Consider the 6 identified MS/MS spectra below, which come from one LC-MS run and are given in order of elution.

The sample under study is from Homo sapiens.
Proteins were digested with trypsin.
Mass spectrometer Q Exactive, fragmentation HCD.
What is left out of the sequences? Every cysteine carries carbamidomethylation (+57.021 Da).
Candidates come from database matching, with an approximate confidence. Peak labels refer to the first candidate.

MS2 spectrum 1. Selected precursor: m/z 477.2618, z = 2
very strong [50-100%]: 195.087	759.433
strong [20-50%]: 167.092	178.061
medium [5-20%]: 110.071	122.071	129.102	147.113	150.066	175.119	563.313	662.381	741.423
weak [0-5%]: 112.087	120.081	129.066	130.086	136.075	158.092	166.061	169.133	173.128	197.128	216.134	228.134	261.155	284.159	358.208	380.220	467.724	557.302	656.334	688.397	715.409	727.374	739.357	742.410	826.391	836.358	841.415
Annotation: H immonium (110.07), R-17 immonium (112.09), y1-17 (158.09), a2 (167.09), internal-PV-28 (169.13), y1 (175.12), b2 (195.09), internal-PV (197.13), internal-PVS (284.16), y3-17 (358.21), y7(2+) (380.22), y5 (563.31), y6 (662.38), y7-18 (741.42), y7-17 (742.41), y7 (759.43)
Peptide candidates:
* GHPVSTLSR - near certain, 99%
Calculated mass: 952.5090 Da
Mass error: +0.0 ppm
Intensity explained: 71%
Bond coverage: 4 of 8
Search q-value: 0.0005
Precursor neutral mass: 952.509 Da

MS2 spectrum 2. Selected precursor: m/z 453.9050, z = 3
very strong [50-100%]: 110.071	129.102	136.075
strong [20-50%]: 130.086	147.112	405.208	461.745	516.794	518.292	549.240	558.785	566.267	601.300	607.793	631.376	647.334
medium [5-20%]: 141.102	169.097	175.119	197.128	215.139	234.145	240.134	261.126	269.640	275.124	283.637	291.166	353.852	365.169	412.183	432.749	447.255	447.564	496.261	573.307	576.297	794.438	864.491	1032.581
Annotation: H immonium (110.07), y1-18 (129.10), y1-17 (130.09), Y immonium (136.08), y1 (147.11), y2 (234.15), b2-17 (240.13), b5-17(2+) (275.12), b5(2+) (283.64), y3 (291.17), b6(2+) (365.17), y4 (405.21), b4-17 (412.18), y5 (518.29), b5-17 (549.24), b5 (566.27), y11-17(2+) (607.79), y6 (631.38), y7 (794.44)
Peptide candidates:
* KQGDHYILNGSK - near certain, 99%
Calculated mass: 1358.6943 Da
Mass error: -0.8 ppm
Intensity explained: 63%
Bond coverage: 7 of 11
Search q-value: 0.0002
Precursor neutral mass: 1358.693 Da

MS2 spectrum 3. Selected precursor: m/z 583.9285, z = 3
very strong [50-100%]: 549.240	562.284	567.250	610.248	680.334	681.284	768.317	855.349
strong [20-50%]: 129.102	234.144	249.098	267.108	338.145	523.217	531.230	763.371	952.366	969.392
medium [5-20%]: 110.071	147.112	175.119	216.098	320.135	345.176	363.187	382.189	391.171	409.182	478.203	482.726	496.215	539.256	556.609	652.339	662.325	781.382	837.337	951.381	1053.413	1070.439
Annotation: H immonium (110.07), y1-18 (129.10), y1 (147.11), internal-TN (216.10), y2 (234.14), b2-18 (249.10), b2 (267.11), b3-18 (320.14), b3 (338.15), y3-18 (345.18), y3 (363.19), b8-18(2+) (382.19), b4-18 (391.17), b4 (409.18), b5-18 (478.20), b10-18(2+) (482.73), b5 (496.22), y4 (523.22), a6 (539.26), b6-18 (549.24), b6 (567.25), y5 (610.25), a7 (652.34), b7-18 (662.33), b7 (680.33), y6 (681.28), b8-18 (763.37), y7 (768.32), b8 (781.38), y8-18 (837.34), y8 (855.35), y9-18 (951.38), y9-17 (952.37), y9 (969.39), y10-17 (1053.41), y10 (1070.44)
Peptide candidates:
* EHAASALTNSSASCESK - near certain, 99%
Calculated mass: 1748.7635 Da
Mass error: +0.1 ppm
Intensity explained: 90%
Bond coverage: 15 of 16
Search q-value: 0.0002
Precursor neutral mass: 1748.764 Da

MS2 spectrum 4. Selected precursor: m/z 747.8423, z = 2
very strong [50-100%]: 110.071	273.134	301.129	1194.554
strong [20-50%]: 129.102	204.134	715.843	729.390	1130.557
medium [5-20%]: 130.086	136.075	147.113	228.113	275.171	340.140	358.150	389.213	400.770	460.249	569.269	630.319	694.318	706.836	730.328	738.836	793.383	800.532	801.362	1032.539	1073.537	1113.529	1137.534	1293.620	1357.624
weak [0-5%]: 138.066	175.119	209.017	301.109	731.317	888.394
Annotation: H immonium (110.07), y1-18 (129.10), y1-17 (130.09), Y immonium (136.08), y1 (147.11), a2 (273.13), y2 (275.17), b2 (301.13), parent-18(2+) (738.84), y9 (1194.55), y10 (1357.62)
Peptide candidates:
* HYWFTSWPDQK - very likely, 90%
Calculated mass: 1493.6728 Da
Mass error: -1.8 ppm
Intensity explained: 53%
Bond coverage: 4 of 10
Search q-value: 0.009
Precursor neutral mass: 1493.670 Da

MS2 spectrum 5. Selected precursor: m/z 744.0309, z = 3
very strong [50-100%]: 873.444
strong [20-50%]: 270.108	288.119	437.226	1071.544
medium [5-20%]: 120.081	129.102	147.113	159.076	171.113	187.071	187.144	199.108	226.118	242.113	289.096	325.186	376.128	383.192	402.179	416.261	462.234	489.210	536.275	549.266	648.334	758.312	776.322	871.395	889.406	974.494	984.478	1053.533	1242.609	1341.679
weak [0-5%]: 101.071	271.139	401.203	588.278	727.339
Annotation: Q immonium (101.07), y1-18 (129.10), y1 (147.11), a2 (159.08), internal-PT-28 (171.11), b2 (187.07), internal-PT (199.11), internal-PQ (226.12), b3-18 (270.11), internal-VGN (271.14), b3 (288.12), internal-CQ (289.10), internal-PQV (325.19), internal-SCQ (376.13), b4-18 (383.19), b4 (401.20), internal-CQI (402.18), y7(2+) (437.23), y3 (462.23), internal-LSCQ (489.21), y9(2+) (536.28), y4 (549.27), y5 (648.33), internal-PQVSWE (727.34), b7-18 (758.31), b7 (776.32), b8-18 (871.40), y7 (873.44), b8 (889.41), y8 (974.49), y9-18 (1053.53), y9 (1071.54), y11 (1242.61), y12 (1341.68)
Peptide candidates:
* DATLSCQIVGNPTPQVSWEK - near certain, 99%
Calculated mass: 2229.0736 Da
Mass error: -1.2 ppm
Intensity explained: 92%
Bond coverage: 13 of 19
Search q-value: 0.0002
Precursor neutral mass: 2229.071 Da

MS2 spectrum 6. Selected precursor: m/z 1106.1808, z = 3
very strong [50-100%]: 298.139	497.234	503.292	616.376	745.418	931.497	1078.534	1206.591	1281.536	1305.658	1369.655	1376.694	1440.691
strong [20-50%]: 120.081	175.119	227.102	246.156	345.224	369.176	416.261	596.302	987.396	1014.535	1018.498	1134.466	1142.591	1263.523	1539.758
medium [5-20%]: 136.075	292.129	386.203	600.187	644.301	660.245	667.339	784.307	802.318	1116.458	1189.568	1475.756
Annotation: F immonium (120.08), Y immonium (136.08), y1 (175.12), internal-PE (227.10), y2 (246.16), internal-YQ (292.13), internal-PEA (298.14), y3 (345.22), internal-PEAA (369.18), y4 (416.26), internal-PEAAQ (497.23), y5 (503.29), internal-PEAAQV (596.30), y6 (616.38), b7 (660.25), y7 (745.42), b9-18 (784.31), b9 (802.32), y8 (931.50), b11 (987.40), y9-64 (1014.54), y18(2+) (1018.50), y9 (1078.53), b12-18 (1116.46), b12 (1134.47), y10-64 (1142.59), y10-17 (1189.57), y10 (1206.59), b13-18 (1263.52), b13 (1281.54), y11-64 (1305.66), y11 (1369.66), y12-64 (1376.69), y12 (1440.69), y13-64 (1475.76), y13 (1539.76)
Peptide candidates:
* LSGGDDDAAGQFFPEAAQVAYQM(+15.99)WELSAVAR - near certain, 99%
Calculated mass: 3315.5143 Da
Mass error: +1.9 ppm
Intensity explained: 96%
Bond coverage: 18 of 30
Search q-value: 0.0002
Precursor neutral mass: 3315.521 Da